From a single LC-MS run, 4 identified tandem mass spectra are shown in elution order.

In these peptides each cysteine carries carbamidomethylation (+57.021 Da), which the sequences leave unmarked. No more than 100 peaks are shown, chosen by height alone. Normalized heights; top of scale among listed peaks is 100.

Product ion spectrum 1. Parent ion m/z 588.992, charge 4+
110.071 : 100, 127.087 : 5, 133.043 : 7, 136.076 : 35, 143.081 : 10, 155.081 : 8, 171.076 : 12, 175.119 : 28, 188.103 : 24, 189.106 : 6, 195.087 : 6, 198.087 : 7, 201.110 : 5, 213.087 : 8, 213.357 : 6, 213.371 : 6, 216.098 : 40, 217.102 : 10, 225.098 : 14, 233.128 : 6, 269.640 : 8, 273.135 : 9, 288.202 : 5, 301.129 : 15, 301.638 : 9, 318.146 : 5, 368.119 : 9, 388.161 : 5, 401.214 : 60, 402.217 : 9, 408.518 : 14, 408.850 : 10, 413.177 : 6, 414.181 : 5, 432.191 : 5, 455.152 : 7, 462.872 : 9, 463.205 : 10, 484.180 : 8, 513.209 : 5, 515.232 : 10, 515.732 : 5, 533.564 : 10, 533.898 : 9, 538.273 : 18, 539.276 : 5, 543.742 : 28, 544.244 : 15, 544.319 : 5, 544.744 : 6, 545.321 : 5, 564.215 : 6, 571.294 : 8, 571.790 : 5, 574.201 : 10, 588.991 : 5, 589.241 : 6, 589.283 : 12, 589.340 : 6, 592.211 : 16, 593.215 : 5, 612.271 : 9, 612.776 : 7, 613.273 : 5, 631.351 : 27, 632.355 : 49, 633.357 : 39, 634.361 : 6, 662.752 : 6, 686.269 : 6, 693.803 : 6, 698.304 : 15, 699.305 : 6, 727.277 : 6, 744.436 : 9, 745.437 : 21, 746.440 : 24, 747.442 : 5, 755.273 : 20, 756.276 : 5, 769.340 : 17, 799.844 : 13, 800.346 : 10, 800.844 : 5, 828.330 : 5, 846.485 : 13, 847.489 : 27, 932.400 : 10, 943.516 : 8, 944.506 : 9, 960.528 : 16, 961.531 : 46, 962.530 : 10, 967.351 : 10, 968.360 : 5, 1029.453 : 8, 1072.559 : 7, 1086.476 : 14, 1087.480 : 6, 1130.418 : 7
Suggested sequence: DDHSHYPDYHGPYACHPER
Estimated confidence: 99%
Runners-up: nothing close
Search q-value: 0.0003
Order not shown by the fragments: D1-H3, P7-D8, P17-E18
Matched peaks:
mz,ion
175.119,y_1+
401.214,y_3+
201.110,y_3++
538.273,y_4+
269.640,y_4++
698.304,y_5+
769.340,y_6+
932.400,y_7+
1029.453,y_8+
515.232,y_8++
1086.476,y_9+
543.742,y_9++
612.271,y_10++
408.518,y_10+++
693.803,y_11++
462.872,y_11+++
799.844,y_13++
533.564,y_13+++
368.119,b_3+
455.152,b_4+
592.211,b_5+
755.273,b_6+
967.351,b_8+
484.180,b_8++
1130.418,b_9+
662.752,b_11++
828.330,b_14++
574.201,b_5-H2O+
564.215,a_5+
727.277,a_6+
588.991,precursor++++
127.087,internal-GP-CO
155.081,internal-GP
195.087,internal-HG
213.087,internal-PD
225.098,internal-HS
273.135,internal-HY-CO
301.129,internal-HY
318.146,internal-GPY
388.161,internal-SHY
513.209,internal-HYPD
110.071,immonium H
133.043,immonium C(cam)
136.076,immonium Y
402.217,y_3+ 13C
408.850,y_10+++ 13C
463.205,y_11+++ 13C
515.732,y_8++ 13C
533.898,y_13+++ 13C
539.276,y_4+ 13C
544.244,y_9++ 13C
544.744,y_9++ 13C2
589.241,precursor++++ 13C
593.215,b_5+ 13C
612.776,y_10++ 13C
613.273,y_10++ 13C2
699.305,y_5+ 13C
756.276,b_6+ 13C
800.346,y_13++ 13C
800.844,y_13++ 13C2
968.360,b_8+ 13C
1087.480,y_9+ 13C

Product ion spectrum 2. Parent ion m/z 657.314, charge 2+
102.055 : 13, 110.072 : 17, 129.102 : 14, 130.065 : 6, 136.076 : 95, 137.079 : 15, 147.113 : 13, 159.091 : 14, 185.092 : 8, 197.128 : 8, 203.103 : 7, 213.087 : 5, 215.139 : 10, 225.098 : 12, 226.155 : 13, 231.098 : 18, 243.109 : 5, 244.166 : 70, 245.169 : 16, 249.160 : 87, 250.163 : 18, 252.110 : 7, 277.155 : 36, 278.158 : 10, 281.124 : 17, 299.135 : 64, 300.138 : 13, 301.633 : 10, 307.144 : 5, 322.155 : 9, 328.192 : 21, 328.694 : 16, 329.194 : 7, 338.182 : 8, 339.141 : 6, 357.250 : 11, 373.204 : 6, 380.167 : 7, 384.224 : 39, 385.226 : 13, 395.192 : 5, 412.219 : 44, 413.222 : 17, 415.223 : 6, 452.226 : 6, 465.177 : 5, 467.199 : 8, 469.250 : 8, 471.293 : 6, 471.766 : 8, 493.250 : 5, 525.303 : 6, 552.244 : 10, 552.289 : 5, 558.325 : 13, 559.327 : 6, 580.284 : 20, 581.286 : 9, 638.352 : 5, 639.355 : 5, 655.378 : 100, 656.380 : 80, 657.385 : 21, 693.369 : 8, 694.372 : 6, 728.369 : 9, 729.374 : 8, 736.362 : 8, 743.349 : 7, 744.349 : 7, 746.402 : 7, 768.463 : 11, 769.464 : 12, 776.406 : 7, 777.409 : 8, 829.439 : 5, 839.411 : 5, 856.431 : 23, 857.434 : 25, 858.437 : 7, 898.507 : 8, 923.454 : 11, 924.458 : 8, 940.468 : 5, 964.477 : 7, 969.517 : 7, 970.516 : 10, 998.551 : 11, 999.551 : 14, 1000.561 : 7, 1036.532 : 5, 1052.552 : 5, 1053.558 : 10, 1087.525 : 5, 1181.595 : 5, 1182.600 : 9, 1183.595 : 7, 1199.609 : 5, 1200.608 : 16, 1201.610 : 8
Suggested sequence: WYDIAIGSTCK
Estimated confidence: 90%
Runners-up: nothing close
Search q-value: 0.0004
Order not shown by the fragments: W1-Y2, A5-I6, G7-T9
Matched peaks:
mz,ion
147.113,y_1+
307.144,y_2+
552.244,y_5+
736.362,y_7+
964.477,y_9+
465.177,b_3+
129.102,y_1-H2O+
322.155,a_2+
136.076,immonium Y
159.091,immonium W
137.079,immonium Y 13C
Looks chimeric with: LYLSHNQLTEIPSNLPK (3+), giving y_2+ 244.166, b_2+ 277.155, y_3+ 357.250, y_4+ 471.293, y_5+ 558.325, y_6+ 655.378, b_6+ 728.369, y_7+ 768.463, b_7+ 856.431, b_8+ 969.517, y_9+ 998.551, b_10+ 1199.609

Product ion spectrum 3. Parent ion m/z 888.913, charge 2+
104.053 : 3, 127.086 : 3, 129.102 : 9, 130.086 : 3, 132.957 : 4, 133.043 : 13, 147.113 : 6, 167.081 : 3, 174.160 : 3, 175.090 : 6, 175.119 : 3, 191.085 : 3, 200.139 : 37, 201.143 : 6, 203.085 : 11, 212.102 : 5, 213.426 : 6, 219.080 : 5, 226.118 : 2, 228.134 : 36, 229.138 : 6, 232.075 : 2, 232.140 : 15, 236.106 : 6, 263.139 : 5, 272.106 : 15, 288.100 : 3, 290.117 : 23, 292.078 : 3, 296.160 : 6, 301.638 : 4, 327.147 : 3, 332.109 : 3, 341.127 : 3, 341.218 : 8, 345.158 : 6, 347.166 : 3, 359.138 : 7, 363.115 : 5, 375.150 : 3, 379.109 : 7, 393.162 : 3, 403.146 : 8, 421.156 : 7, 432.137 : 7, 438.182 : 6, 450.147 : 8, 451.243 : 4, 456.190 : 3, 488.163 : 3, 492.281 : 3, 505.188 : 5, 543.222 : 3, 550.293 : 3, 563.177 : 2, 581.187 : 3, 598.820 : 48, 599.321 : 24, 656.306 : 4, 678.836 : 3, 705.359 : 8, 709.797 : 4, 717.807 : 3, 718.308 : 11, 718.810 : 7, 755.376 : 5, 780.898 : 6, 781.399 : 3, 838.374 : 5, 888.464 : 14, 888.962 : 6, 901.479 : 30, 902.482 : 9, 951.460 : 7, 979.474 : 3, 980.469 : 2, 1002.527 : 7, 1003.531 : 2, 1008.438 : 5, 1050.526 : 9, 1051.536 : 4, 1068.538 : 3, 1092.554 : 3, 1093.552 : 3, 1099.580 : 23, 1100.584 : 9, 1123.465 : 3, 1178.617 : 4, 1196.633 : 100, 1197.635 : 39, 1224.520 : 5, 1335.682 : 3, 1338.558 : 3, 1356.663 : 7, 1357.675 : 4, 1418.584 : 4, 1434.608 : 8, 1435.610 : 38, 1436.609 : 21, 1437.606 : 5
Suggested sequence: AMSMCPPTPVGCELVK
Estimated confidence: 99%
Runners-up: nothing close
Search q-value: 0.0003
Order not shown by the fragments: A1-M2, P9-V10, G11-V15
Matched peaks:
mz,ion
147.113,y_1+
705.359,y_6+
901.479,y_8+
451.243,y_8++
1002.527,y_9+
1099.580,y_10+
550.293,y_10++
1196.633,y_11+
598.820,y_11++
1356.663,y_12+
678.836,y_12++
203.085,b_2+
290.117,b_3+
421.156,b_4+
581.187,b_5+
129.102,y_1-H2O+
130.086,y_1-NH3+
1178.617,y_11-H2O+
272.106,b_3-H2O+
403.146,b_4-H2O+
563.177,b_5-H2O+
175.090,a_2+
393.162,a_4+
191.085,internal-MS-CO
219.080,internal-MS
292.078,internal-MC
296.160,internal-PPT
379.109,internal-SMC
456.190,internal-CPPT
492.281,internal-PPTPV
543.222,internal-PVGCE
656.306,internal-PVGCEL
104.053,immonium M
133.043,immonium C(cam)
599.321,y_11++ 13C
902.482,y_8+ 13C
1003.531,y_9+ 13C
1100.584,y_10+ 13C
1197.635,y_11+ 13C
1357.675,y_12+ 13C

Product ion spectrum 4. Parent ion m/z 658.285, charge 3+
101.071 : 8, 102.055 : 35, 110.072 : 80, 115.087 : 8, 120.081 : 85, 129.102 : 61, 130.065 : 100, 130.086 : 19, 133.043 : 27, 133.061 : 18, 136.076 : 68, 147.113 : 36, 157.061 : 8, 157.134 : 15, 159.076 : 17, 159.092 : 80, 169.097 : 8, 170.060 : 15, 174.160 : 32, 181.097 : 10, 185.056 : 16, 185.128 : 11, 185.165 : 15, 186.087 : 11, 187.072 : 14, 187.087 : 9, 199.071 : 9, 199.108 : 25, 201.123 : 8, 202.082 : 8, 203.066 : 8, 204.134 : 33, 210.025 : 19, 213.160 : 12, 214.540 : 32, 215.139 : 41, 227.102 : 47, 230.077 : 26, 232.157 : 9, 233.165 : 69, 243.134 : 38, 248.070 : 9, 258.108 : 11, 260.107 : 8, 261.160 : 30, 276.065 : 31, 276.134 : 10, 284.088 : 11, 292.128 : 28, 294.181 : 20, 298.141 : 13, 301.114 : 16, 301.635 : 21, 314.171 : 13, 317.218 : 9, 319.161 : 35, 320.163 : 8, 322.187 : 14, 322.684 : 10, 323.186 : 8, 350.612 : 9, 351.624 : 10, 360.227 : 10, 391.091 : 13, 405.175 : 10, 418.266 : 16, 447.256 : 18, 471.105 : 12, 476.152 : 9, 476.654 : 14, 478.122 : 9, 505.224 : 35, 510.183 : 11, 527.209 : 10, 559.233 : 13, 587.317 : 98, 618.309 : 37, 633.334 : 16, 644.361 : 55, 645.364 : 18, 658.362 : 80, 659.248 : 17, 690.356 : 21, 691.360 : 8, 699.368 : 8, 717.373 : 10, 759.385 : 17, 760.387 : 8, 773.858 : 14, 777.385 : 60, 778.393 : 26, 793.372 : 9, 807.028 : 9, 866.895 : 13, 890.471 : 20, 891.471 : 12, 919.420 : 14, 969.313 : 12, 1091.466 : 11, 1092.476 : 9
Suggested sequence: YQFQEWGDCDPETGLK
Estimated confidence: 99%
Runners-up: nothing close
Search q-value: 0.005
Order not shown by the fragments: Y1-Q2, F3-W6, G7-D8, P11-E12, G14-L15
Matched peaks:
mz,ion
147.113,y_1+
317.218,y_3+
418.266,y_4+
644.361,y_6+
322.684,y_6++
759.385,y_7+
919.420,y_8+
1091.466,y_10+
292.128,b_2+
129.102,y_1-H2O+
130.086,y_1-NH3+
201.123,y_4-NH3++
314.171,y_6-NH3++
391.091,internal-DCD
405.175,internal-FQE
101.071,immonium Q
102.055,immonium E
120.081,immonium F
133.043,immonium C(cam)
136.076,immonium Y
159.092,immonium W
323.186,y_6++ 13C
645.364,y_6+ 13C
760.387,y_7+ 13C
1092.476,y_10+ 13C

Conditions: Sample from Xenopus laevis. Conditions of this sample: material: calvaria bone (frontoparietal); time: stage NF60 (metamorphic tadpole). Digestion of the proteins employed trypsin. Mass spectrometer Q Exactive HF-X, fragmentation HCD.